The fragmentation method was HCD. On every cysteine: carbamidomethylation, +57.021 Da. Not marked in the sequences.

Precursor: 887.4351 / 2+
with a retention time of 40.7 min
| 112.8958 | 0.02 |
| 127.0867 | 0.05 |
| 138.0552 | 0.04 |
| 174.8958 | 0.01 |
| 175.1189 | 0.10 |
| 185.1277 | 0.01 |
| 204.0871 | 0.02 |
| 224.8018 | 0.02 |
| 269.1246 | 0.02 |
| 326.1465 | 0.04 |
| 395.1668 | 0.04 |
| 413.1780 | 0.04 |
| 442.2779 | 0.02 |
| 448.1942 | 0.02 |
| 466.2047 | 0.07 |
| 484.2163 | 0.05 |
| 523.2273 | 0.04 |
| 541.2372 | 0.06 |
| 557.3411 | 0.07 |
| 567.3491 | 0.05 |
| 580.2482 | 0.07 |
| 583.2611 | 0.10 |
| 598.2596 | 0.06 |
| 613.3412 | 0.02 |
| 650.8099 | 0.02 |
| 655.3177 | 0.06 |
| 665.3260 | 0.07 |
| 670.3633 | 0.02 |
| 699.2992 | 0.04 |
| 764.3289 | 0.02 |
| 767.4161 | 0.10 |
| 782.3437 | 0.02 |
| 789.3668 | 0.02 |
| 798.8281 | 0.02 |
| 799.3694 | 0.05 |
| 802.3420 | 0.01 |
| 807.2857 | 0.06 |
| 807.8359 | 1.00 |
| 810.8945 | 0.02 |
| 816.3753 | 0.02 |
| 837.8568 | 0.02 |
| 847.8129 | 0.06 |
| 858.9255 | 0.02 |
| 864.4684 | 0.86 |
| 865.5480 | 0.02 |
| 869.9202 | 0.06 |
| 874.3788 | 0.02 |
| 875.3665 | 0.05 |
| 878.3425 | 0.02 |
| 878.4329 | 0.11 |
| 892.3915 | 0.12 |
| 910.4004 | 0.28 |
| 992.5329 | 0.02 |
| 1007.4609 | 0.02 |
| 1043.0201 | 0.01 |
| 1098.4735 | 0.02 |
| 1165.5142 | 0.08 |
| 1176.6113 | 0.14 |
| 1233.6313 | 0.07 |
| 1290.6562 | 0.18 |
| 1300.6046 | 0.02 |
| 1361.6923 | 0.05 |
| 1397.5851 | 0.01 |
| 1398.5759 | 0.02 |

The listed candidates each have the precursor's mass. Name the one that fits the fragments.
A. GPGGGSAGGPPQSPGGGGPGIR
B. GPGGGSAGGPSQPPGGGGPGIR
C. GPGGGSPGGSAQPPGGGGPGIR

The peptide is GPGGGSAGGPSQPPGGGGPGIR (B). Match counts for b and y ions: 17 for A, 21 for B and 15 for C.

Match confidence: 99%
Explained peaks: 175.1189 = y1, 442.2779 = y4, 613.3412 = y7, 670.3633 = y8, 767.4161 = y9, 864.4684 = y10, 992.5329 = y11, 1176.6113 = y13, 1233.6313 = y14, 1290.6562 = y15, 1361.6923 = y16, 858.9255 = y21++, 269.1246 = b4, 326.1465 = b5, 413.1780 = b6, 484.2163 = b7, 541.2372 = b8, 598.2596 = b9, 782.3437 = b11, 910.4004 = b12, 1007.4609 = b13, 395.1668 = b6-H2O, 466.2047 = b7-H2O, 523.2273 = b8-H2O, 580.2482 = b9-H2O, 764.3289 = b11-H2O, 892.3915 = b12-H2O, 127.0867 = a2, 878.4329 = parent-H2O++